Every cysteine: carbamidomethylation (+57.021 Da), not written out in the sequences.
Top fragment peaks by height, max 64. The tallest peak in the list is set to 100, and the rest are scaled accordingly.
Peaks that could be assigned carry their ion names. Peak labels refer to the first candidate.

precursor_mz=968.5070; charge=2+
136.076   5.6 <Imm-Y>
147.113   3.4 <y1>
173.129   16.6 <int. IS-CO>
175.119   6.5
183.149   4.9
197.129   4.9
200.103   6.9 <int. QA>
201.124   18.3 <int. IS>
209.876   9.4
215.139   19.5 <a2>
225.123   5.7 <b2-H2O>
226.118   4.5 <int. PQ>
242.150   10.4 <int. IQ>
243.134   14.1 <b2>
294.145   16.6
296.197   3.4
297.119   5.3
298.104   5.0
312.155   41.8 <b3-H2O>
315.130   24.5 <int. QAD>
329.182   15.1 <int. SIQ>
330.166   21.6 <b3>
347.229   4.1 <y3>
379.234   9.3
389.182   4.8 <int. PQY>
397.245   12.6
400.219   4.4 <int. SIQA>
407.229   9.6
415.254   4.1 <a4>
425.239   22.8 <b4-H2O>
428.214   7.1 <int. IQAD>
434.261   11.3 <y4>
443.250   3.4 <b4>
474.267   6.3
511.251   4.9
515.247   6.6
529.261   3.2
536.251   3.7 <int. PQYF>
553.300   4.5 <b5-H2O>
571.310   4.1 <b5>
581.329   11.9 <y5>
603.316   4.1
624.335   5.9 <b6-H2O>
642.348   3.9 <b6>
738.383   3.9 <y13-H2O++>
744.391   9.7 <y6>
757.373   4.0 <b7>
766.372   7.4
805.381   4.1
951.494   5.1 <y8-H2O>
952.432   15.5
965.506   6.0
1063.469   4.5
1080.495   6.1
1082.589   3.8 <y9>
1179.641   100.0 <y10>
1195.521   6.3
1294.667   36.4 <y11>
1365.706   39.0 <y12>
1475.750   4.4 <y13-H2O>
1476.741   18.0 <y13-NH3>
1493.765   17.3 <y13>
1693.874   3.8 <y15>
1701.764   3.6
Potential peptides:
* EISIQADPIPQYFSSLK, 0.99
Modifications: none | Bonds covered: 12 of 16 | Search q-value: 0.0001 | Source protein: Slr0806 protein (slr0806, P74033) | Position in protein: 248-264 | Order not fixed by the main ion series: E1-I2, I9-Q11, S15-L16

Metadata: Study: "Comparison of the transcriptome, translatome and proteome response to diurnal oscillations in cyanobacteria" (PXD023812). The sample is from Synechocystis sp. PCC 6803 substr. GT-I. Experimental condition: strain: PCC 6803 substrain GT-I; material: cells; medium: BG-11; setting: turbidostat photobioreactor, artificial day-night light regime, 7% CO2. Proteins were digested with trypsin. MS2 spectra: HCD, acquired on Q Exactive HF.